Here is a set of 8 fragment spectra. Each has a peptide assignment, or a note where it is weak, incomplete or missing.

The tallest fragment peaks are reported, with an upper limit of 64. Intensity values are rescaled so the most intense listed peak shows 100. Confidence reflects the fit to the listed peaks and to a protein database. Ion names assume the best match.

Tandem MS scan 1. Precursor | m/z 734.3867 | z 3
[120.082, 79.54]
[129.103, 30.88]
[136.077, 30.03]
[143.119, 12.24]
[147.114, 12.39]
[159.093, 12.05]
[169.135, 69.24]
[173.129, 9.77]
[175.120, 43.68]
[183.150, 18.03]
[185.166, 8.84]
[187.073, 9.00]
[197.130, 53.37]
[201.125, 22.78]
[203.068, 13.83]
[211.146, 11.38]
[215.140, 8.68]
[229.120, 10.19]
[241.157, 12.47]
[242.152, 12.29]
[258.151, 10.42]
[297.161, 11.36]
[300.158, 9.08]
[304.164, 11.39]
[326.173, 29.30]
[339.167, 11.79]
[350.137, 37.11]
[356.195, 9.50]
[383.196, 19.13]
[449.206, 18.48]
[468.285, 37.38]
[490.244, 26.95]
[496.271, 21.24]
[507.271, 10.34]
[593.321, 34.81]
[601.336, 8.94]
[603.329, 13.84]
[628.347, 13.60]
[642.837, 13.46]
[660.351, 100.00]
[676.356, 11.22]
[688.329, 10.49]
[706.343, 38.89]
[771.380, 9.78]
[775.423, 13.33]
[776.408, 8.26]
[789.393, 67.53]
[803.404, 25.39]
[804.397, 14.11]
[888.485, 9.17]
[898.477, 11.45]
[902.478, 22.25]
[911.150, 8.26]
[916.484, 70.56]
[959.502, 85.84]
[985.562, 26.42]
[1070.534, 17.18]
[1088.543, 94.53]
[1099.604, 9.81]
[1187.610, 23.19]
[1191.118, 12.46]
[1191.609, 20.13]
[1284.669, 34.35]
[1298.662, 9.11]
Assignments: 175.12 = y1, 304.16 = y2, 490.24 = y3, 603.33 = y4, 660.35 = y5, 789.39 = y6, 902.48 = y7, 959.50 = y8, 1088.54 = y9, 1187.61 = y10, 1284.67 = y11, 642.84 = y11++, 203.07 = b2, 350.14 = b3, 449.21 = b4, 706.34 = b6, 803.40 = b7, 916.48 = b8, 507.27 = b9++, 1298.66 = b12, 771.38 = y6-H2O, 1070.53 = y9-H2O, 688.33 = b6-H2O, 898.48 = b8-H2O, 888.49 = a8, 169.14 = internal PV-CO, 183.15 = internal PI-CO, 187.07 = internal EG, 197.13 = internal PV, 201.13 = internal VE-CO, 211.15 = internal PI, 229.12 = internal VE, 300.16 = internal EGL, 326.17 = internal PVE, 383.20 = internal PVEG, 468.29 = internal KEPI, 120.08 = Imm-F, 159.09 = Imm-W
Peptide matches:
* SDFVKEPIPVEGLEGLWER as its M+1 isotope (confidence 99%)
PTMs: none
Explained intensity: 76%
Observed mass: 2200.138 Da (M+1 peak)

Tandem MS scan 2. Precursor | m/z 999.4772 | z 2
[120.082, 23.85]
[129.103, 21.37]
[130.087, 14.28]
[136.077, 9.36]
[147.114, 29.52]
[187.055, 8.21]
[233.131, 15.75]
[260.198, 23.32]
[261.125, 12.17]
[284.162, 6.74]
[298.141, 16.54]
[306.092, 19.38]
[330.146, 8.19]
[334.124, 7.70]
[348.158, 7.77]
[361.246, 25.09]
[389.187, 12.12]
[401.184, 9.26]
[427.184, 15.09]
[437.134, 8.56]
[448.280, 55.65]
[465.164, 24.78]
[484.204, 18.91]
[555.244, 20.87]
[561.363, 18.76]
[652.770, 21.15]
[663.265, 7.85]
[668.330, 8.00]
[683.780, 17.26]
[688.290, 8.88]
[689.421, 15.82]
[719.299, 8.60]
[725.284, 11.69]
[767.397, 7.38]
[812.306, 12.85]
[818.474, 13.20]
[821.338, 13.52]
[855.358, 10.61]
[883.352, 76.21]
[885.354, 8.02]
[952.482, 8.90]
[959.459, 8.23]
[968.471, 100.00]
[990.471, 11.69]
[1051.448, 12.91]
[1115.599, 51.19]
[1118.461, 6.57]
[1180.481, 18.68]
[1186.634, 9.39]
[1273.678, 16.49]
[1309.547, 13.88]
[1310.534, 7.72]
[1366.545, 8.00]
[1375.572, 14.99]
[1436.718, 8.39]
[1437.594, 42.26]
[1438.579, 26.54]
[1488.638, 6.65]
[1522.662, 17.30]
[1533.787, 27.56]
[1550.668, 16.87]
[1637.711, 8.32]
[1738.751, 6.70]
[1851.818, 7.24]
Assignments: -
Peptide matches: none found
Observed mass: 1996.940 Da

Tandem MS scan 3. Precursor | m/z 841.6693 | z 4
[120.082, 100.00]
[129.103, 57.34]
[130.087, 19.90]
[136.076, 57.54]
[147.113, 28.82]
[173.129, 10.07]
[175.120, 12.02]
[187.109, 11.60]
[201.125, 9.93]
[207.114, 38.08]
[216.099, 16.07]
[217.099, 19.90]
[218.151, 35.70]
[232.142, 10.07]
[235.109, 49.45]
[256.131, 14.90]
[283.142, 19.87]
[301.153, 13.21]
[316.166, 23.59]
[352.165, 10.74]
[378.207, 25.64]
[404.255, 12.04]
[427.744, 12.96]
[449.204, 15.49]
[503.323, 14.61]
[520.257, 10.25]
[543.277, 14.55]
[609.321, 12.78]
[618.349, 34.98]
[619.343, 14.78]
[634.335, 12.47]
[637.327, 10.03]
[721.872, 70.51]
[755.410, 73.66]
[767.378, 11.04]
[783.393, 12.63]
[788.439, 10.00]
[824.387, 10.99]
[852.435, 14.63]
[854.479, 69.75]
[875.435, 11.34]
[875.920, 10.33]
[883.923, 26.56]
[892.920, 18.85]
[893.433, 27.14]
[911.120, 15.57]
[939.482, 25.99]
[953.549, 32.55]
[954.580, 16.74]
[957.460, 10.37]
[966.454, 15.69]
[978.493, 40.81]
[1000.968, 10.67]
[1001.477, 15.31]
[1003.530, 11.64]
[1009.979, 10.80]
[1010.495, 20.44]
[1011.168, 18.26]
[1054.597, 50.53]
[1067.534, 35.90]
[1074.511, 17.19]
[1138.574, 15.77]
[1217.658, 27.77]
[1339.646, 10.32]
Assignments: 147.11 = y1, 218.15 = y2, 404.26 = y4, 503.32 = y5, 618.35 = y6, 755.41 = y7, 378.21 = y7++, 854.48 = y8, 427.74 = y8++, 953.55 = y9, 1054.60 = y10, 1217.66 = y11, 235.11 = b2, 449.20 = b4, 634.34 = b6, 892.92 = b16++, 966.45 = b17++, 1009.98 = b18++, 129.10 = y1-H2O, 130.09 = y1-NH3, 201.13 = y2-NH3, 875.44 = y16-H2O++, 217.10 = b2-H2O, 316.17 = b3-H2O, 637.33 = b11-H2O++, 883.92 = b16-H2O++, 957.46 = b17-H2O++, 1000.97 = b18-H2O++, 1001.48 = b18-NH3++, 207.11 = a2, 187.11 = internal SV, 216.10 = internal SQ, 301.15 = internal N(deam)GK, 352.17 = internal VHD, 120.08 = Imm-F, 136.08 = Imm-Y
Peptide matches:
* FSVN(deam)GKPIYHFM(ox)GTSTFSQYTVVHDVSVAK (confidence 90%)
PTMs: deamidation on N4 and oxidation on M12
Explained intensity: 66%
Observed mass: 3362.648 Da

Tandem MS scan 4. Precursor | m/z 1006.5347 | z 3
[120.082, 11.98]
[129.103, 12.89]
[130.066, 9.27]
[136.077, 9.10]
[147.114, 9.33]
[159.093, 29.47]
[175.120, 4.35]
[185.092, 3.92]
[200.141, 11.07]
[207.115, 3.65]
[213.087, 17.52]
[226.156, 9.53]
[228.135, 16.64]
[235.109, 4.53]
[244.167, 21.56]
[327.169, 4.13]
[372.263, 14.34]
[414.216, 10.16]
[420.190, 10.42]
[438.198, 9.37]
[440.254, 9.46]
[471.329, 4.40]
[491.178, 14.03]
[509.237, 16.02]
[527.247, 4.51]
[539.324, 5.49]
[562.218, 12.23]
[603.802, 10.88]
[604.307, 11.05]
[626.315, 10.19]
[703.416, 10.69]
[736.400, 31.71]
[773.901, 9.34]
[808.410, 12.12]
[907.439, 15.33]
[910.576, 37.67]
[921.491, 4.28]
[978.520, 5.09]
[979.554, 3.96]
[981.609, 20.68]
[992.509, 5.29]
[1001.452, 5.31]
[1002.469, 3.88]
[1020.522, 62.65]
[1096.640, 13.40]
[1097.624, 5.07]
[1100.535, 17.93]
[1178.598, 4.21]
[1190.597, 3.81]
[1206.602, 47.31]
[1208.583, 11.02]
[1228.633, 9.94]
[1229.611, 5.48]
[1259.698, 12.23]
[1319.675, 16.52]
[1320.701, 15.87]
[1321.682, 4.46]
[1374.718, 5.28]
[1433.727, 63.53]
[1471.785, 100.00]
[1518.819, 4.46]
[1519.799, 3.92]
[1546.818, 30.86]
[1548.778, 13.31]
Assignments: 147.11 = y1, 244.17 = y2, 372.26 = y3, 471.33 = y4, 910.58 = y8, 981.61 = y9, 1096.64 = y10, 1259.70 = y11, 1374.72 = y12, 1471.79 = y13, 736.40 = y13++, 527.25 = b6, 626.32 = b7, 907.44 = b10, 1020.52 = b11, 1206.60 = b12, 603.80 = b12++, 1319.68 = b13, 1433.73 = b14, 1546.82 = b15, 773.90 = b15++, 129.10 = y1-H2O, 226.16 = y2-H2O, 438.20 = b5-H2O, 509.24 = b6-H2O, 1208.58 = b23-H2O++, 1178.60 = a12, 1518.82 = a15, 185.09 = internal PD-CO, 200.14 = internal LN-CO, 213.09 = internal PD, 228.14 = internal LN, 327.17 = internal PTQ, 414.22 = internal WLN, 440.25 = internal PTQL, 491.18 = internal PDYD, 539.32 = internal PTQLV, 562.22 = internal PDYDA, 136.08 = Imm-Y, 159.09 = Imm-W, 604.31 = b12++ 13C
Peptide matches:
* (pyro)-EGVSTAVSHGLWLNIPDYDAPTQLVKPK (confidence 45%)
* other (confidence 55%)
Observed mass: 3016.582 Da

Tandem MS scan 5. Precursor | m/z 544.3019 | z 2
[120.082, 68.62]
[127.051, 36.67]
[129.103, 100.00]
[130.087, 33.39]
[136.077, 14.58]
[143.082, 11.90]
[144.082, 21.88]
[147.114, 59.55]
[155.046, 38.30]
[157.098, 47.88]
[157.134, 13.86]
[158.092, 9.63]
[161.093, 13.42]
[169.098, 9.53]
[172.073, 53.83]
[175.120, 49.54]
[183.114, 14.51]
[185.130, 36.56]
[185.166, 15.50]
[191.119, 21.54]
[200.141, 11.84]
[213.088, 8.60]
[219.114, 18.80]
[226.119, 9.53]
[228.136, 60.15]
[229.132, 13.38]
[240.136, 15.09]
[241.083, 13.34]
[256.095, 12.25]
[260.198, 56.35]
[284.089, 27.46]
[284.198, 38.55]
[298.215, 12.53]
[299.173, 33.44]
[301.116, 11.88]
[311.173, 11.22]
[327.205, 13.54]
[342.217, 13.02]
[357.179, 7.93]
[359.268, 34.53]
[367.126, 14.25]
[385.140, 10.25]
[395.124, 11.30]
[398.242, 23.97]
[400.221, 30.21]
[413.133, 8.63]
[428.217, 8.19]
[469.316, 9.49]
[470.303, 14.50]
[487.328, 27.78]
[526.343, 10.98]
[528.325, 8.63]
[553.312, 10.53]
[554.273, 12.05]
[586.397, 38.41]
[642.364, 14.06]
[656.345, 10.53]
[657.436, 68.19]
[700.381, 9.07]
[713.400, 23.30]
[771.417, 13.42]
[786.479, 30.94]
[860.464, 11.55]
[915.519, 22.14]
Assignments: 147.11 = y1, 260.20 = y2, 359.27 = y3, 487.33 = y4, 586.40 = y5, 657.44 = y6, 786.48 = y7, 915.52 = y8, 172.07 = b2, 301.12 = b3, 129.10 = y1-H2O, 130.09 = y1-NH3, 469.32 = y4-H2O, 470.30 = y4-NH3, 155.05 = b2-NH3, 284.09 = b3-NH3, 413.13 = b4-NH3, 299.17 = internal AVQ, 327.21 = internal VQV, 398.24 = internal AVQV, 428.22 = internal EAVQ
Peptide matches:
* GNEEAVQVIK as its M+1 isotope (confidence 90%)
PTMs: none
Explained intensity: 47%
Observed mass: 1086.589 Da (M+1 peak)

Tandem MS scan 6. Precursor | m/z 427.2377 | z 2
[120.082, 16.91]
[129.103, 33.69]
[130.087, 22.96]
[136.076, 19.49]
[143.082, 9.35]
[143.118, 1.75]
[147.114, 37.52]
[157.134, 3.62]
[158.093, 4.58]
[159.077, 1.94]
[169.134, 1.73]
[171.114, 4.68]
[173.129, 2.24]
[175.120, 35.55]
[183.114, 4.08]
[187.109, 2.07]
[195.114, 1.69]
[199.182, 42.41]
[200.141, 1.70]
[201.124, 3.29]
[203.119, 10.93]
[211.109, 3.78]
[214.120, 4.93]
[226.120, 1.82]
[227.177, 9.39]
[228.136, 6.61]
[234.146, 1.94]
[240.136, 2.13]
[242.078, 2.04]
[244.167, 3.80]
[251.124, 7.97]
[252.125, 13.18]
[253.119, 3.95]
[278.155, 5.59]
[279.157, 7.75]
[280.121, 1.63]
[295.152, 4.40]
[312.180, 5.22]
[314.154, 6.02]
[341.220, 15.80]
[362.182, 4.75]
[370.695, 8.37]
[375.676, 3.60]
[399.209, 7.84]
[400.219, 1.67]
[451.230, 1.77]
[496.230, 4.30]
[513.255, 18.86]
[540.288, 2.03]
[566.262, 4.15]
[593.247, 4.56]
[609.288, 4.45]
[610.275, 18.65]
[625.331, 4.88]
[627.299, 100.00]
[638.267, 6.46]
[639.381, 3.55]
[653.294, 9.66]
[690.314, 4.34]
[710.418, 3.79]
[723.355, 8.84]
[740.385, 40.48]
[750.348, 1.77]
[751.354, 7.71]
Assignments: 175.12 = y1, 312.18 = y2, 399.21 = y3, 513.26 = y4, 627.30 = y5, 314.15 = y5++, 740.39 = y6, 370.70 = y6++, 227.18 = b2, 341.22 = b3, 158.09 = y1-NH3, 295.15 = y2-NH3, 496.23 = y4-NH3, 609.29 = y5-H2O, 610.28 = y5-NH3, 723.36 = y6-NH3, 362.18 = y6-NH3++, 199.18 = a2, 200.14 = internal LN-CO, 228.14 = internal LN
Peptide matches:
* ILNNSHR (confidence 99%)
PTMs: none
Explained intensity: 54%
Observed mass: 852.461 Da
Termini: one end was not made by the enzyme

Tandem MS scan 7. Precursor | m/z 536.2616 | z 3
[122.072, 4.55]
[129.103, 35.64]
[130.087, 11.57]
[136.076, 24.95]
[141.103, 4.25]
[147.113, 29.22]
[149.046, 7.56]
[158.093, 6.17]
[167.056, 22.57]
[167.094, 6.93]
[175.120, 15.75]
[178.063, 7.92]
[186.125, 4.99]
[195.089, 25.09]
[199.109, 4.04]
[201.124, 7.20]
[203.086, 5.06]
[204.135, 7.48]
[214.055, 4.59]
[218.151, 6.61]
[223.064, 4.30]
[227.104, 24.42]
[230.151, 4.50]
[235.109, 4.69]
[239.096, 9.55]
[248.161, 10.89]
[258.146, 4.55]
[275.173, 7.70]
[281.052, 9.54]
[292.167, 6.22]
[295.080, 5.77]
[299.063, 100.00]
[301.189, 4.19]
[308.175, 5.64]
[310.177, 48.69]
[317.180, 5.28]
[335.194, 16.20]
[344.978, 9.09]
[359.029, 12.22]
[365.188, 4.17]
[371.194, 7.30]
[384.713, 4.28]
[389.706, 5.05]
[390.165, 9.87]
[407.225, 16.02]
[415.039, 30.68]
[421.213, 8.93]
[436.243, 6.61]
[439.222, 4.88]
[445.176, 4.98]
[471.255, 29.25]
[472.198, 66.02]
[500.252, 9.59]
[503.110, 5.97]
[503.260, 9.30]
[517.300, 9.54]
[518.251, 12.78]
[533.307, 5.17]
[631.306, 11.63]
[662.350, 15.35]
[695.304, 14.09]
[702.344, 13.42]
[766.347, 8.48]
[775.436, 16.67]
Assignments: 147.11 = y1, 218.15 = y2, 365.19 = y3, 695.30 = y6, 766.35 = y7, 195.09 = b2, 308.18 = b3, 421.21 = b7++, 500.25 = b9++, 129.10 = y1-H2O, 130.09 = y1-NH3, 201.12 = y2-NH3, 301.19 = y3-CH4SO, 631.31 = y6-CH4SO, 702.34 = y7-CH4SO, 167.09 = a2, 136.08 = Imm-Y
Peptide matches:
* GHLK(cam)QGYASNEM(ox)AK (confidence 70%)
* other (confidence 30%)
Observed mass: 1605.763 Da

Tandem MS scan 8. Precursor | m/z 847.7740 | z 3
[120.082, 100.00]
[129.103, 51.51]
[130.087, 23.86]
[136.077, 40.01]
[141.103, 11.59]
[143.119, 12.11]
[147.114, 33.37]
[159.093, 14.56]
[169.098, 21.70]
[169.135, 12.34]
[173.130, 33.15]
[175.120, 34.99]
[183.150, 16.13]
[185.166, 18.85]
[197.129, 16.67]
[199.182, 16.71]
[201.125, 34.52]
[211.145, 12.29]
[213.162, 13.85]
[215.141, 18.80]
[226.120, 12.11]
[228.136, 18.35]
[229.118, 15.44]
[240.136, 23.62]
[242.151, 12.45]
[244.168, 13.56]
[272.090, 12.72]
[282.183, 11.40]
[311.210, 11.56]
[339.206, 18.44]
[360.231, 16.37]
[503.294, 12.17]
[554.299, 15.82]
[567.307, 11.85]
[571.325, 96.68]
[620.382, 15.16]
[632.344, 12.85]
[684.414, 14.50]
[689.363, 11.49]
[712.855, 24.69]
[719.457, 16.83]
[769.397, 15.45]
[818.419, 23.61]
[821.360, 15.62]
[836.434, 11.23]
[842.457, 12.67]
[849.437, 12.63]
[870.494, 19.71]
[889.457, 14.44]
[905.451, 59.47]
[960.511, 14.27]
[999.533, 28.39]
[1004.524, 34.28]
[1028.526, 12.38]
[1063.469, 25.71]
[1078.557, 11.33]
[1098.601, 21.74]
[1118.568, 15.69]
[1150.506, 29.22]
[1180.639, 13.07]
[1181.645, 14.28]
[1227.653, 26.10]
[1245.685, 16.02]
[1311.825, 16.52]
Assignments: 175.12 = y1, 503.29 = y5, 632.34 = y6, 818.42 = y7, 905.45 = y8, 1004.52 = y9, 1078.56 = b8, 712.86 = b11++, 769.40 = b12++, 120.08 = Imm-F, 136.08 = Imm-Y, 159.09 = Imm-W
Peptide matches:
* RPDYIK(cam)TFMTNLVSWEAVSAR (confidence 30%)
* other (confidence 70%)
Observed mass: 2540.300 Da

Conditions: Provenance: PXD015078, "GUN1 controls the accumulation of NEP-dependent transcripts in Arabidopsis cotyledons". Sample species: Arabidopsis thaliana. The protease used was trypsin. Acquisition was done on Q Exactive.